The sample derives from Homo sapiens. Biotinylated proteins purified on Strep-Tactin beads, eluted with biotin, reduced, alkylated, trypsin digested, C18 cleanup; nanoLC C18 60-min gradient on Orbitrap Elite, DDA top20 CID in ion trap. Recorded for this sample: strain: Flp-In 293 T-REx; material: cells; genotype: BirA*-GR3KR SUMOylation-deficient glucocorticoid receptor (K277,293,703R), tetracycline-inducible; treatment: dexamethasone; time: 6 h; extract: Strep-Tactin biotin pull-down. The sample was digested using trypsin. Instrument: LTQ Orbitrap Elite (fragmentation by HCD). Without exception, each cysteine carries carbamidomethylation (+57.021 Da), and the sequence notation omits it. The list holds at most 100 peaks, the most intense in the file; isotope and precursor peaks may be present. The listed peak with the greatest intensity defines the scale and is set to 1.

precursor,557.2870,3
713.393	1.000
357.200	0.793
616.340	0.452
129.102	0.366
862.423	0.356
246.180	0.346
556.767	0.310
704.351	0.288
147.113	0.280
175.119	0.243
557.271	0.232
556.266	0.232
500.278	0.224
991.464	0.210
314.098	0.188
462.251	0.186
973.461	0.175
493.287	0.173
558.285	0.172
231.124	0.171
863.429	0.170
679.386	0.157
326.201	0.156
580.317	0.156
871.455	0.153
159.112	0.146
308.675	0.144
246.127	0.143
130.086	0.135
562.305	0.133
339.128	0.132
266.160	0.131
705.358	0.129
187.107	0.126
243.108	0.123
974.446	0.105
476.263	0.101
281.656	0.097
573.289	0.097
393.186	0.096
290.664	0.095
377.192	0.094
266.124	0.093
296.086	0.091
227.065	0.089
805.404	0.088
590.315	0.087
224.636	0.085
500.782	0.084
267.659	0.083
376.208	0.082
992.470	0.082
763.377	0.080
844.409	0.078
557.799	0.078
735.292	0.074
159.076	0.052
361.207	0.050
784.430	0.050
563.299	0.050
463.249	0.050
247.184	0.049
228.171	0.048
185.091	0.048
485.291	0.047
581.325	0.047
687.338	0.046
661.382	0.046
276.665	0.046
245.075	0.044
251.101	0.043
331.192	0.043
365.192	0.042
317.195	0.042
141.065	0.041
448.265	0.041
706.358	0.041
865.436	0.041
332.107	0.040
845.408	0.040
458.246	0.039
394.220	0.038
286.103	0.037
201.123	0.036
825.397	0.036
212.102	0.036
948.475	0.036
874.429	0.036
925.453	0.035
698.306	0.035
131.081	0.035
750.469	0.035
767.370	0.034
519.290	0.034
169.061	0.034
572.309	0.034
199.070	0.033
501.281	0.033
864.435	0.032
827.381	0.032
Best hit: KHQVSVEGTNQTDVK (secure)
Formula: C69H116N22O26 | Monoisotopic mass: 1668.8431 Da | Precursor mass error: -2.4 ppm | Explained intensity: 41% | Species: Homo sapiens | Measured neutral mass: 1668.839 Da
Labelled peaks: y(1)-18 (129.10); y(8) (862.42); y(2) (246.18); y(6) (704.35); y(1) (147.11); y(9) (991.46); y(4) (462.25); y(9)-18 (973.46); b(4) (493.29); y(8) isotope (863.43); b(6) (679.39); b(5) (580.32); y(1)-17 (130.09); b(5)-18 (562.31); b(2) (266.16); y(6) isotope (705.36); y(9)-17 (974.45); b(4)-17 (476.26); b(5)-18^2 (281.66); y(5)-17 (573.29); b(5)^2 (290.66); b(3)-17 (377.19); y(7) (805.40); y(5) (590.32); b(3)-18 (376.21); y(9) isotope (992.47); y(8)-18 (844.41); y(3) (361.21); b(5)-17 (563.30); y(2) isotope (247.18); y(2)-18 (228.17); b(5) isotope (581.33); y(6)-17 (687.34); b(6)-18 (661.38); b(6)-18^2 (331.19); HQV internal (365.19); y(6) 2nd isotope (706.36); y(8)-18 isotope (845.41); b(3) (394.22); b(9)-18 (948.48); y(5)-18 (572.31); y(8) 2nd isotope (864.44)
Probably co-isolated: EDSAPPSSVAR [z=2] - y(1) (175.12); b(2) (245.08); b(3) (332.11); y(5) (519.29); y(6) (616.34); y(7) (713.39); y(8) (784.43); y(9) (871.46)